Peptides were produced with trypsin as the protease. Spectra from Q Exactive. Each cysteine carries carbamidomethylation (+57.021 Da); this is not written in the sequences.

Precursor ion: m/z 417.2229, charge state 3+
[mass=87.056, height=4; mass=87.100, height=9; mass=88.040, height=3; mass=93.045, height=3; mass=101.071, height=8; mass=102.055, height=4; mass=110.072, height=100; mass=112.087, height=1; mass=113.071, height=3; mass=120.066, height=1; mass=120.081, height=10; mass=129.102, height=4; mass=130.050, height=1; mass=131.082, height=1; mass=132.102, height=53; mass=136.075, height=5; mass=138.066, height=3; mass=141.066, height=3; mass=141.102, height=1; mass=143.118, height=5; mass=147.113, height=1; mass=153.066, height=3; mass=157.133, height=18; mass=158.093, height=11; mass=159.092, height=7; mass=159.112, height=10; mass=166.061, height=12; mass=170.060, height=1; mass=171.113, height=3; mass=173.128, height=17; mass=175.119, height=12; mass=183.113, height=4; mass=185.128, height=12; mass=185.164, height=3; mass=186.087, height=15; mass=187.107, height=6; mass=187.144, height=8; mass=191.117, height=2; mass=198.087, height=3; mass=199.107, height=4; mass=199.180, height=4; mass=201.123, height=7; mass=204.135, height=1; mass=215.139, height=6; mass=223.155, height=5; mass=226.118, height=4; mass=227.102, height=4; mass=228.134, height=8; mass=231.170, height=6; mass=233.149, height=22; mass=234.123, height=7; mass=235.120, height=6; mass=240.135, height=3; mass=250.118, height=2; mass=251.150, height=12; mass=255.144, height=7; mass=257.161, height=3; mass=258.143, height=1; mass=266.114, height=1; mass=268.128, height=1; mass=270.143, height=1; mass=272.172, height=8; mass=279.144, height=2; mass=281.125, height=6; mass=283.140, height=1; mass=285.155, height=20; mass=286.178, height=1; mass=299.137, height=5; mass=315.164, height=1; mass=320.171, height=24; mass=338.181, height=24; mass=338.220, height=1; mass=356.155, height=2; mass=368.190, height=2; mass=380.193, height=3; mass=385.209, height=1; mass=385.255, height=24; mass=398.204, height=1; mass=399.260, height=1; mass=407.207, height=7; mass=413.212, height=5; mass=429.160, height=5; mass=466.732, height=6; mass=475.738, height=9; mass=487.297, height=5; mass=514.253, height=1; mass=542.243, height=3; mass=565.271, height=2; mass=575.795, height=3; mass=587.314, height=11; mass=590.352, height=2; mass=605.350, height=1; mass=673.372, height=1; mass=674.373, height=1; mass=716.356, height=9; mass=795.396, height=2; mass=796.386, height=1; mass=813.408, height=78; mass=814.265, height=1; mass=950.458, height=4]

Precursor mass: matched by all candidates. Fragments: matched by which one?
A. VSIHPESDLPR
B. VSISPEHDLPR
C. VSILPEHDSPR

Answer: A
Matching the b and y ions to the spectrum gives 10 for A, 7 for B and 6 for C.

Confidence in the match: confident, 99%
Labelled peaks: y(1) at 175.119, y(2) at 272.172, y(3) at 385.255, y(5) at 587.314, y(6) at 716.356, y(7) at 813.408, y(7)++ at 407.207, y(8)++ at 475.738, y(10)++ at 575.795, b(2) at 187.107, y(1)-NH3 at 158.093, y(2)-NH3 at 255.144, y(5)-H2O++ at 285.155, y(7)-H2O at 795.396, y(7)-NH3 at 796.386, y(7)-H2O++ at 398.204, y(8)-H2O++ at 466.732, a(2) at 159.112, internal SI-CO at 173.128, internal SI-H2O at 183.113, internal PE-CO at 199.107, internal SI at 201.123, internal IH-CO at 223.155, internal PE at 227.102, internal HP at 235.120, internal IH at 251.150, internal SIH-H2O at 320.171, internal SIH at 338.181, internal PESD at 429.160, internal PESDL at 542.243, imm D at 88.040, imm E at 102.055, imm H at 110.072, imm R-NH3 at 112.087